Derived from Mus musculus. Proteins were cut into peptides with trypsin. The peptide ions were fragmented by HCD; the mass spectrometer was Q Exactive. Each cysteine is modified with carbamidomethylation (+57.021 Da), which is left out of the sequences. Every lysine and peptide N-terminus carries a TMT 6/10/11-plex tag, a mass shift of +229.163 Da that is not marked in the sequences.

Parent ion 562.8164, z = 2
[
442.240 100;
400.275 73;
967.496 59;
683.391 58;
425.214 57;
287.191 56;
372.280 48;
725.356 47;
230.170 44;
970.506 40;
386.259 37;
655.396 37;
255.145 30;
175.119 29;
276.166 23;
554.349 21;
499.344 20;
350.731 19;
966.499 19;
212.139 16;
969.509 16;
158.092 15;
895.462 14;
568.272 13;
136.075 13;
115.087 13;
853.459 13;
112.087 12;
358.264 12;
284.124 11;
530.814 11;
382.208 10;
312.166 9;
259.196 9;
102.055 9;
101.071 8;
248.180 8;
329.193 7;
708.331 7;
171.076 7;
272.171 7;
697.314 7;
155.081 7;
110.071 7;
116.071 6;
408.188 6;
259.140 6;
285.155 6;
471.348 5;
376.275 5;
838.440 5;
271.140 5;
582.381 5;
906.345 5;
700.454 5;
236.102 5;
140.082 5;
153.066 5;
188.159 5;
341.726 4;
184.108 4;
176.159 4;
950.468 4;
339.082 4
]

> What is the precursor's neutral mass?
Result 1123.618 Da; calc: (m/z − 1.00728) × 2.

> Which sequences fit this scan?
GLPGEP[Oxidation]GPR
Probability: 90%
Close rivals: none in contention

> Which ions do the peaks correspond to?
175.119: y1
272.171: y2
329.193: y3
442.240: y4
725.356: y7
838.440: y8
287.191: b1
400.275: b2
554.349: b4
683.391: b5
853.459: b7
158.092: y1-NH3
255.145: y2-NH3
312.166: y3-NH3
425.214: y4-NH3
708.331: y7-NH3
259.196: a1
372.280: a2
655.396: a5
155.081: int. PG
171.076: int. P[Oxidation]G
284.124: int. PGE
102.055: imm(E)
112.087: imm(R-NH3)
230.170: tag ion

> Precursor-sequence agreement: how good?
A theoretical m/z of 562.8167 puts the error at -0.5 ppm.

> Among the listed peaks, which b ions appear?
b1, b2, b4, b5 and b7.